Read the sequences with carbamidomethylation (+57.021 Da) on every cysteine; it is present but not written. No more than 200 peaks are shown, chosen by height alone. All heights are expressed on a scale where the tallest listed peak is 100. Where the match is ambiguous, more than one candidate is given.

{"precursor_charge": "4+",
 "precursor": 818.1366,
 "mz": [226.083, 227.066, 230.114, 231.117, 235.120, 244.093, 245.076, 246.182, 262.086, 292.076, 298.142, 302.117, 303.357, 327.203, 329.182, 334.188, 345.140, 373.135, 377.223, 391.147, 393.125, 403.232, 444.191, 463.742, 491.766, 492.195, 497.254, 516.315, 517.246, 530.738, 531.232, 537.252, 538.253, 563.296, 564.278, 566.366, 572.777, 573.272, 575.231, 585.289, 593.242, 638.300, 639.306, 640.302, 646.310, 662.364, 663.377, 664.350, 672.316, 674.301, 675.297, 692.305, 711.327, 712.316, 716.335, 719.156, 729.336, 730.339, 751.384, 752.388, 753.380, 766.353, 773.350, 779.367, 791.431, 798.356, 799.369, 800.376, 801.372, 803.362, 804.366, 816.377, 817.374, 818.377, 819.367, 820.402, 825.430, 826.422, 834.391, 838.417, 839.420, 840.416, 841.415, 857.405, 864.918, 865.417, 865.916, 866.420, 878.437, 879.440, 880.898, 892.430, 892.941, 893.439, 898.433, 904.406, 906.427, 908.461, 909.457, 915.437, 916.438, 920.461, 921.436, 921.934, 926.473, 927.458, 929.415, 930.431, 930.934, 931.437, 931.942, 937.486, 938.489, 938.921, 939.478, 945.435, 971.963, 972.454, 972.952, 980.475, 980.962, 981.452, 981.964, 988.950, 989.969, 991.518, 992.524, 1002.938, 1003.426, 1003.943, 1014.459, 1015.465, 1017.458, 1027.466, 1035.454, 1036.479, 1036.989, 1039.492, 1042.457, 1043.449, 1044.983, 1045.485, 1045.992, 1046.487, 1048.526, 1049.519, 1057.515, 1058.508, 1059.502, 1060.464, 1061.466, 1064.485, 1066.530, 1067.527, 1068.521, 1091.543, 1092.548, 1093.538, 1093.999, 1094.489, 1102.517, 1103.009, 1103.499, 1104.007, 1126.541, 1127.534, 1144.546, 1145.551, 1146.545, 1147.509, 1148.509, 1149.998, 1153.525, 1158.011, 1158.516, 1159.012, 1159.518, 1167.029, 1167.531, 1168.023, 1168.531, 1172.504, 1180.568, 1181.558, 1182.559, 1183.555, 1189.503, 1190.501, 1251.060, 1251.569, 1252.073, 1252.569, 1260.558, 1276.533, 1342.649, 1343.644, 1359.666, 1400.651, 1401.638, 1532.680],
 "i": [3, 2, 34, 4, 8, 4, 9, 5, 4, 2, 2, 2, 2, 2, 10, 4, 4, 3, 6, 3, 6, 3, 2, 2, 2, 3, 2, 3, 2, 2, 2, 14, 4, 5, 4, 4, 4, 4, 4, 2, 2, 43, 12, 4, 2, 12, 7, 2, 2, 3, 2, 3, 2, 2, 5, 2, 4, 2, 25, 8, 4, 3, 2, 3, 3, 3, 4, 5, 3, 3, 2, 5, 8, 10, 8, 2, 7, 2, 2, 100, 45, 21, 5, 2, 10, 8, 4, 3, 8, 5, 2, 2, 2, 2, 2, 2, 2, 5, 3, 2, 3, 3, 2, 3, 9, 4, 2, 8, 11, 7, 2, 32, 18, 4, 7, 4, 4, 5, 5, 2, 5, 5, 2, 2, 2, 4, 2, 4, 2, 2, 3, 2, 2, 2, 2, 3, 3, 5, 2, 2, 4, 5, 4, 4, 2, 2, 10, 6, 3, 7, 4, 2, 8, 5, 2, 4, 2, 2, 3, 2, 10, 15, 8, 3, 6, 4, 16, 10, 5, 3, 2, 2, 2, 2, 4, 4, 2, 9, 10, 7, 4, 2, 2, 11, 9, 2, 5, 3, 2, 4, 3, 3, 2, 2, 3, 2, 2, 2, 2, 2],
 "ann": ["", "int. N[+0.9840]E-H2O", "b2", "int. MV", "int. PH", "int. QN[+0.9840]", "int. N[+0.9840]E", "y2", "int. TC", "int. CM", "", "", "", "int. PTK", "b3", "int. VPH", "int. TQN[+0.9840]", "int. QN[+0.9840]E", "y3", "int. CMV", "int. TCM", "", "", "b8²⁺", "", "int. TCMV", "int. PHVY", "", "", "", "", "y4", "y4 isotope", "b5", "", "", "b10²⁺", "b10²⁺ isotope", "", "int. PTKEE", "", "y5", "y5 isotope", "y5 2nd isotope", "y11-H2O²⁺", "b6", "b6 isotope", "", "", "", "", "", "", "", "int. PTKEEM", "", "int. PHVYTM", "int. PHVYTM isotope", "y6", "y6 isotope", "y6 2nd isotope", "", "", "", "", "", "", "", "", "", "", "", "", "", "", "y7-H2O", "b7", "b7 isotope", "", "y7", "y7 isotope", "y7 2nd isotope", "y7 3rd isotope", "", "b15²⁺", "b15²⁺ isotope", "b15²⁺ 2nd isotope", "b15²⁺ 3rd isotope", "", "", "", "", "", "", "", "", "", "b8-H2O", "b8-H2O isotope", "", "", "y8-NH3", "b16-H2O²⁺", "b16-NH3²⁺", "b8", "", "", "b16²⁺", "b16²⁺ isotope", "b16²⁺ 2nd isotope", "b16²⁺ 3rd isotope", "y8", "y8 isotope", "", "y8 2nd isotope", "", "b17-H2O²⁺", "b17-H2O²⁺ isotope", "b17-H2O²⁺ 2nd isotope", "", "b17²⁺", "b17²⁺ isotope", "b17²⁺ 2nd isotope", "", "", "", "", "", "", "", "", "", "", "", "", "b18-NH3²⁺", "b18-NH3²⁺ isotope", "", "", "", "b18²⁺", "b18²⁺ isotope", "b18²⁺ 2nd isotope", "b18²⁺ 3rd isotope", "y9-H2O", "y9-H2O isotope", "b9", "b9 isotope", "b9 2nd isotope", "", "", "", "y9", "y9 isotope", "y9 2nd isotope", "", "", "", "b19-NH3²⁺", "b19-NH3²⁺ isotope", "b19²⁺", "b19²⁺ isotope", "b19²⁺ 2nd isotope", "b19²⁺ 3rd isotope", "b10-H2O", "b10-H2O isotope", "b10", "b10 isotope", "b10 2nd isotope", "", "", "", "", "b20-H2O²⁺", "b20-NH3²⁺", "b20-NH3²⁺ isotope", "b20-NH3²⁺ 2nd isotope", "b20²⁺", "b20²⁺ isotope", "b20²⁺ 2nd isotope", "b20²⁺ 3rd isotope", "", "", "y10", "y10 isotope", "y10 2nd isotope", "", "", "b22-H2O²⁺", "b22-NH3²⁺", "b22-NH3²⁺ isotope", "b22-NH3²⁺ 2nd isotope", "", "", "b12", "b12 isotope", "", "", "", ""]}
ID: TQVPHVYTMSPTKEEMTQN[+0.9840]EVSITCMVK
Est. probability: 0.95
PTMs: deamidation on N19
Formula: C138H225N35O48S4
Precursor mass error: +1.5 ppm
Neutral mass: 3268.517 Da
Order not shown by the fragments: T1-Q2, P4-H5, P11-T12, K13-E15, V27-K28

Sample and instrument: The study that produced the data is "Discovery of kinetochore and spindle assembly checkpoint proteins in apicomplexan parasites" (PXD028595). Organism(s): Plasmodium berghei anka. Recorded for this sample: strain: ANKA; extract: immunoprecipitation (on-bead digest). The instrument in this experiment was Q Exactive HF.